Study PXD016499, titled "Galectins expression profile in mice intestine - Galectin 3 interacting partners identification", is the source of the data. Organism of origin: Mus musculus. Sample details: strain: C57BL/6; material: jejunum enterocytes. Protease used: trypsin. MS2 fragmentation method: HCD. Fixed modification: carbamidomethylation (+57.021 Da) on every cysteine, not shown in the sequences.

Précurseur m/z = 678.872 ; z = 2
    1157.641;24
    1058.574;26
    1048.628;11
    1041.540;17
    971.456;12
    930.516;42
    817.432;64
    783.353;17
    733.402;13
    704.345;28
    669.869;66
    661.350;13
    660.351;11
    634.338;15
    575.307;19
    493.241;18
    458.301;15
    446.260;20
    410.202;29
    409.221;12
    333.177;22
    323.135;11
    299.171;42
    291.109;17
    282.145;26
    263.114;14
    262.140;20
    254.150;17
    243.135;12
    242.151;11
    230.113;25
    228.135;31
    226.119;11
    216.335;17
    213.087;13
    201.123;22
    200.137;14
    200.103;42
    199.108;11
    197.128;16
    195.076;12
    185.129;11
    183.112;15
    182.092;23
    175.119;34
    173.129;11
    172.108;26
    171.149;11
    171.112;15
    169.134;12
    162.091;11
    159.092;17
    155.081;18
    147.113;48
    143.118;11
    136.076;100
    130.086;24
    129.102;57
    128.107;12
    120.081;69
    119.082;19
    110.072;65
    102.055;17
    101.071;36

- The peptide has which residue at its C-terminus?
  Lysine, symbol K.

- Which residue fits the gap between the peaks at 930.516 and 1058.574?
  That is a gap of 128.058, so it matches glutamine (Q) (residue mass 128.059).

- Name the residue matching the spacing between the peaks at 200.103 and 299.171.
  They sit 99.068 apart, and that matches valine (V) (residue mass 99.068).

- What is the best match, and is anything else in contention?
  QAVQILEELADK
Match probability: 99%

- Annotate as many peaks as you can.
  669.87 = prec-H2O++, 817.43 = y7+, 129.10 = y1-H2O+, 147.11 = y1+, 930.52 = y8+, 200.10 = b2+, 299.17 = b3+, 101.07 = a1+, 228.14 = VQ internal, 410.20 = b4-NH3+, 704.35 = y6+, 172.11 = a2+, 282.15 = b3-NH3+, 1058.57 = y9+, 130.09 = y1-NH3+, 1157.64 = y10+, 182.09 = b2-H2O+, 333.18 = y3+, 446.26 = y4+, 262.14 = y2+, 575.31 = y5+, 102.06 = imm E, 1041.54 = y9-NH3+, 171.11 = AV internal, 409.22 = y7++, 243.14 = LE internal, 185.13 = LA internal, 143.12 = AV-CO internal, 242.15 = QI internal

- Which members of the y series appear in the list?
  y1, y2, y3, y4, y5, y6, y7, y8, y9 and y10.

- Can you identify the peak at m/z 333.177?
  m/z 333.177 is y3+: the last 3 residues (ADK), charge 1+.